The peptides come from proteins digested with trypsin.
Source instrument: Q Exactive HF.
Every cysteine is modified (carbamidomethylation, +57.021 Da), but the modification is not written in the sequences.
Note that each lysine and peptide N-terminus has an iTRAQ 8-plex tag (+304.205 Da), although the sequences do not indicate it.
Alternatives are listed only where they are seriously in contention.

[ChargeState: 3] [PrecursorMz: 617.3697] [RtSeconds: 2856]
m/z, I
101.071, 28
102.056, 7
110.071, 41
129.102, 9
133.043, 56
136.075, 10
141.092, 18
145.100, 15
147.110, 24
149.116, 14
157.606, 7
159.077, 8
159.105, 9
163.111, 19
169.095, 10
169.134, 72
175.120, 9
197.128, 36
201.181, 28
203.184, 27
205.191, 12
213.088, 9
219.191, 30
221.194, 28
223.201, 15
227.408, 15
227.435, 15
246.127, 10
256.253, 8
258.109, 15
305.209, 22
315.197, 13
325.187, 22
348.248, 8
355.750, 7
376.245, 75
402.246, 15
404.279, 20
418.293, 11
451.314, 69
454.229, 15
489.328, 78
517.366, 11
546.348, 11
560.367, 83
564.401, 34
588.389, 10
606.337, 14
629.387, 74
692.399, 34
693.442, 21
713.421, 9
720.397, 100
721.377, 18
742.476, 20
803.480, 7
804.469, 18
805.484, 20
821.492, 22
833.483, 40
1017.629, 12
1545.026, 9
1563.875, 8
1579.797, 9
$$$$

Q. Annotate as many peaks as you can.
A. 451.31: y1 +K, 564.40: y2 +L, 693.44: y3 +E, 821.49: y4 +Q, 1017.63: y6 +PV, 376.25: b1 +A, 489.33: b2 +L, 560.37: b3 +A, 720.40: b4 +C, 833.48: b5 +I, 803.48: y4-18, 804.47: y4-17, 402.25: y4-18^2, 348.25: a1, 692.40: a4, 805.48: a5, 325.19: internal-PVQ, 454.23: internal-PVQE, 101.07: immonium Q, 133.04: immonium C(cam), 305.21: intact tag

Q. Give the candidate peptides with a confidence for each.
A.
1. ALACIPVQELK | 0.99